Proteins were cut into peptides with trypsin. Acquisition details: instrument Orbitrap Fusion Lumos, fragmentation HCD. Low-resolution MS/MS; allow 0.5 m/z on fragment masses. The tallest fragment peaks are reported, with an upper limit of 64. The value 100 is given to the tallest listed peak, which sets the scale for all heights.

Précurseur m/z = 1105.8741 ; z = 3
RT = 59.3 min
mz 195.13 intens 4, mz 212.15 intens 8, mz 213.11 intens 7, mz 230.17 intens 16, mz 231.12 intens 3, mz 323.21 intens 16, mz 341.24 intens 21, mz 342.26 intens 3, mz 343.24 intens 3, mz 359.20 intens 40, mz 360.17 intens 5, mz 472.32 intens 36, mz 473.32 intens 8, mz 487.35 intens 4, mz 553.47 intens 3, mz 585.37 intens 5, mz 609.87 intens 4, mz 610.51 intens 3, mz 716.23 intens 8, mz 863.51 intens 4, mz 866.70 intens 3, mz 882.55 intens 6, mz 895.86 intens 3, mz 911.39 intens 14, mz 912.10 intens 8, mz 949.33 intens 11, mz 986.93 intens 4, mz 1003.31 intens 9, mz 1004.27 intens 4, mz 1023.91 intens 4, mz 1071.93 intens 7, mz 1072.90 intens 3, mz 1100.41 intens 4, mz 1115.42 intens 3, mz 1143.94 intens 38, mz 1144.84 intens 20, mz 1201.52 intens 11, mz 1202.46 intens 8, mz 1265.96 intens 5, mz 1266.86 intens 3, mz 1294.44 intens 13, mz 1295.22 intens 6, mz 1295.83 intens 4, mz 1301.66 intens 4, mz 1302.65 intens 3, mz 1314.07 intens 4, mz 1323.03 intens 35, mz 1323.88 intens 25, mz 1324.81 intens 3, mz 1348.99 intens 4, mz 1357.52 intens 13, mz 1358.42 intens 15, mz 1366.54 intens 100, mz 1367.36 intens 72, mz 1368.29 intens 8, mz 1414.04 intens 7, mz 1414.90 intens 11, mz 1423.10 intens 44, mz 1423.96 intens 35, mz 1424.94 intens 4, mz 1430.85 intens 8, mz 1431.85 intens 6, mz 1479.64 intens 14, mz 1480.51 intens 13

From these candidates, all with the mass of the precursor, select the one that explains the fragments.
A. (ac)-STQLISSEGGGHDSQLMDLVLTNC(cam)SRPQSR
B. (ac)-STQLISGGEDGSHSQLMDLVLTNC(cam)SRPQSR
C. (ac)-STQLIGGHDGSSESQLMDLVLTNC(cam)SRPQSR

(ac)-STQLISGGEDGSHSQLMDLVLTNC(cam)SRPQSR, candidate B. The matched b and y ions number 18 for A, 24 for B and 17 for C.

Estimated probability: 90%
Matched peaks:
m/z 341.24: b3-H2O
m/z 359.20: b3
m/z 360.17: b3 M+1
m/z 472.32: b4
m/z 473.32: b4 M+1
m/z 487.35: y4
m/z 553.47: y9^2
m/z 585.37: b5
m/z 609.87: y10^2
m/z 895.86: y15^2
m/z 911.39: y25^3
m/z 1003.31: y17^2
m/z 1071.93: y18^2
m/z 1115.42: y19^2
m/z 1143.94: y20^2
m/z 1201.52: y21^2 or y10-NH3
m/z 1265.96: y22^2
m/z 1294.44: y23^2
m/z 1323.03: y24^2
m/z 1357.52: y25-H2O^2 or y25-NH3^2
m/z 1366.54: y25^2
m/z 1423.10: y26^2
m/z 1430.85: y12
m/z 1431.85: y12 M+1
m/z 1479.64: y27^2